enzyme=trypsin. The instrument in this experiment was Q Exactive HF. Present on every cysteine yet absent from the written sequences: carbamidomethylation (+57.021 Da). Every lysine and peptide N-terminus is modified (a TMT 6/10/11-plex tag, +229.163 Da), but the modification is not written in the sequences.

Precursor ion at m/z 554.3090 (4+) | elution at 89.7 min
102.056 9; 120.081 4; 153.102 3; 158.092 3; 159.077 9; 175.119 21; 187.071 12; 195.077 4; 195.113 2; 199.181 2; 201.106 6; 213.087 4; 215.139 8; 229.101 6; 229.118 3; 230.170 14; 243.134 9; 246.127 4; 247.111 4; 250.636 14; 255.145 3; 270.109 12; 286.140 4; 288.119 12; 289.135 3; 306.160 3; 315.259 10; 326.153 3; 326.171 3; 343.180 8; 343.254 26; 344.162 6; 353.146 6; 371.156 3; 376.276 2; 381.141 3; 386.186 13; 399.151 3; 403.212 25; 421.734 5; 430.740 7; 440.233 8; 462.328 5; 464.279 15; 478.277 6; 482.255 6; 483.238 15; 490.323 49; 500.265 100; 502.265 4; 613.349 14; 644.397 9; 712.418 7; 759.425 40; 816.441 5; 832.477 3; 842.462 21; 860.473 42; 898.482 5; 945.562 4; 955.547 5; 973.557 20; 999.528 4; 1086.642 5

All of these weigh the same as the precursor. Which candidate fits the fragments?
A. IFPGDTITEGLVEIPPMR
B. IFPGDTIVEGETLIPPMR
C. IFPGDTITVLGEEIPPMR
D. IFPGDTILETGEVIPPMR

Pick D, IFPGDTILETGEVIPPMR.

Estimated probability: 0.99
Ions assigned: 102.056 -> Imm-E, 120.081 -> Imm-F, 158.092 -> y1-NH3, 159.077 -> internal TG, 175.119 -> y1, 187.071 -> internal GE, 195.113 -> internal PP, 201.106 -> internal PM-CO, 215.139 -> internal TI, 229.101 -> internal PM, 229.118 -> internal EV, 230.170 -> whole tag, 243.134 -> internal LE, 250.636 -> y4^2, 270.109 -> internal PGD, 286.140 -> internal GEV, 288.119 -> internal ETG, 289.135 -> y2-NH3, 306.160 -> y2, 315.259 -> a1, 326.153 -> internal PPM, 343.254 -> b1, 371.156 -> internal PGDT, 386.186 -> y3-NH3, 403.212 -> y3, 462.328 -> a2, 482.255 -> y4-H2O, 483.238 -> y4-NH3, 490.323 -> b2, 500.265 -> y4, 613.349 -> y5, 644.397 -> b4, 712.418 -> y6, 759.425 -> b5, 832.477 -> a6, 842.462 -> b6-H2O, 860.473 -> b6, 898.482 -> y8, 945.562 -> a7, 955.547 -> b7-H2O, 973.557 -> b7, 999.528 -> y9, 1086.642 -> b8